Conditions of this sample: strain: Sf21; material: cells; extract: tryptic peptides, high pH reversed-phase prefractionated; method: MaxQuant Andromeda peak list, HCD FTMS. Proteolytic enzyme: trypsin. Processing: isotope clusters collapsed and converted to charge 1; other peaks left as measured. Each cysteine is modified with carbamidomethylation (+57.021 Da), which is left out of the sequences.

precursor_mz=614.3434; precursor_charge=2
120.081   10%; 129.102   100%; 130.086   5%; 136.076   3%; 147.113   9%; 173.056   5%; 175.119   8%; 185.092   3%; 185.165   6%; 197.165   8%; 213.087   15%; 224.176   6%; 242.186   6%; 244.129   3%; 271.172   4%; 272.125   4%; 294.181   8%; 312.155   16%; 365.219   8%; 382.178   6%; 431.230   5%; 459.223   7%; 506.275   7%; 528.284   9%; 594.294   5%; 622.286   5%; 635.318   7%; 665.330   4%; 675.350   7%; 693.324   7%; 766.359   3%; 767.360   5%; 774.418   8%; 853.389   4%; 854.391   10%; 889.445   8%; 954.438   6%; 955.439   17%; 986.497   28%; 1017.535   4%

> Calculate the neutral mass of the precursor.
Take the m/z, subtract 1.00728, multiply what remains by 2, and you get 1226.672 Da.

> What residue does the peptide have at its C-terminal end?
Residue: lysine (K).

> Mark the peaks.
147.11  y1 +K
294.18  y2 +F
365.22  y3 +A
528.28  y4 +Y
675.35  y5 +F
774.42  y6 +V
889.45  y7 +D
986.50  y8 +P
242.19  b2 +KL
129.10  y1-H2O
130.09  y1-NH3
224.18  b2-H2O
312.16  int. PDV
382.18  int. FYA
459.22  int. PDVF
622.29  int. PDVFY
693.32  int. PDVFYA
120.08  imm. F
136.08  imm. Y

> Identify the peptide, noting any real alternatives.
KLPDVFYAFK (0.99)

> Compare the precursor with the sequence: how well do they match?
Using the theoretical m/z of 614.3422, one obtains an error of +1.9 ppm.

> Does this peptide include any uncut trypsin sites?
Missed cleavage count: 1; located after K1.

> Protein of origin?
alanine transaminase (LOC118272351, A0A9R0D8L3, Spodoptera frugiperda), residues 460 to 469 (shared; other genes: 1).